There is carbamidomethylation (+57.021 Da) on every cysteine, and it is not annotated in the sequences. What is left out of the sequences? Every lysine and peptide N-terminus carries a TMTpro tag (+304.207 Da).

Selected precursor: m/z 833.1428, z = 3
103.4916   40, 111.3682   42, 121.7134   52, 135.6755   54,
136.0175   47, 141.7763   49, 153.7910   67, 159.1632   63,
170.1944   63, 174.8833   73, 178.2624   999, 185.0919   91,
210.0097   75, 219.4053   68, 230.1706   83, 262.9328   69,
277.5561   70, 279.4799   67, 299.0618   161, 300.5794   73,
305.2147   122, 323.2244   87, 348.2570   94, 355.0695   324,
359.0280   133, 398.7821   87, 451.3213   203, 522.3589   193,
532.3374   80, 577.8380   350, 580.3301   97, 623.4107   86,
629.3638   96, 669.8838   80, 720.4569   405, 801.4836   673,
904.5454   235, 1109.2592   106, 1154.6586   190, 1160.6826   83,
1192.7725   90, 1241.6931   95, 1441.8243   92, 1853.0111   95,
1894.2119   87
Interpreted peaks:
ion	m/z
y1 +K	451.3213
y2 +A	522.3589
y3 +T	623.4107
y4 +P	720.4569
y6 +PS	904.5454
y9(2+) +PAS	580.3301
b5	1154.6586
b5(2+)	577.8380
b6 +S	1241.6931
b7(2+) +P	669.8838
whole tag	305.2147
Candidate sequences:
- KSQSDSPPASPSPTAK	99%
Modifications: only the fixed ones; Formula: C90[13C]21H184N22[15N]6O35; Precursor error: +2.4 ppm; Matched intensity: 32%; Cleavages seen: 8 of 15; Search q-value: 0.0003; Protein's organism: Mus musculus

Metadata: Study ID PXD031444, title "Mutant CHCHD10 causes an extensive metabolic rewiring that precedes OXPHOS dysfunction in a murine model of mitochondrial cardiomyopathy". Sample source (organism): Mus musculus. Experimental condition: material: heart. Proteolysis was carried out with trypsin. Run on Orbitrap Fusion Lumos, fragmented with HCD.